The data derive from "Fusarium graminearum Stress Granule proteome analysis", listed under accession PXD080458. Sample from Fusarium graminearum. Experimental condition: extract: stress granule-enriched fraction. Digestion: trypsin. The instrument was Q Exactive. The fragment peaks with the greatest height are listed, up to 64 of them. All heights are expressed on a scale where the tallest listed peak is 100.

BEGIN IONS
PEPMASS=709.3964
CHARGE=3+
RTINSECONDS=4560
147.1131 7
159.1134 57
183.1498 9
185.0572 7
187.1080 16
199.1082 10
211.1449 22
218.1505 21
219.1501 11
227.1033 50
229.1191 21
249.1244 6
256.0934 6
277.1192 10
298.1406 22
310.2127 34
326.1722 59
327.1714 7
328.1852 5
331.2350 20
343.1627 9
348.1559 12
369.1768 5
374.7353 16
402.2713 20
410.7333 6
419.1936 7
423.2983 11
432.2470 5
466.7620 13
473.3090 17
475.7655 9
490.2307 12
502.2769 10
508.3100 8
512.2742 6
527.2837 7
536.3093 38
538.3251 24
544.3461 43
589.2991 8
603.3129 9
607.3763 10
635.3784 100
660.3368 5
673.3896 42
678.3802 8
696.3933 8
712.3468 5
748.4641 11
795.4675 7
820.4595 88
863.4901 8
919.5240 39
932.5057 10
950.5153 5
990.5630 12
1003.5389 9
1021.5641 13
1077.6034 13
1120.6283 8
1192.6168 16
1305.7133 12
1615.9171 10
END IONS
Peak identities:
| m/z | ion |
|---|---|
| 147.1131 | y1 +K |
| 218.1505 | y2 +A |
| 331.2350 | y3 +I |
| 402.2713 | y4 +A |
| 473.3090 | y5 +A |
| 544.3461 | y6 +A |
| 673.3896 | y7 +E |
| 820.4595 | y8 +F |
| 410.7333 | y8++ |
| 919.5240 | y9 +V |
| 990.5630 | y10 +A |
| 1077.6034 | y11 +S |
| 1192.6168 | y12 +D |
| 1305.7133 | y13 +I |
| 187.1080 | b2 +SV |
| 512.2742 | b5 +PEV |
| 159.1134 | a2 |
| 310.2127 | int VPL |
| 326.1722 | int VPE |
| 328.1852 | int VID |
| 343.1627 | int EAAA |
| 348.1559 | int FEA |
| 419.1936 | int FEAA |
| 423.2983 | int PLVI |
| 536.3093 | int PEVPL |
| 538.3251 | int PLVID |
| 635.3784 | int PEVPLV |
Sequence: SVPEVPLVIDSAVFEAAAIAK
P(correct): 0.99
Alternatives: none close
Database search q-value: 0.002; Residues whose order the peaks leave open: S1-V2, P3-V5, P6-V8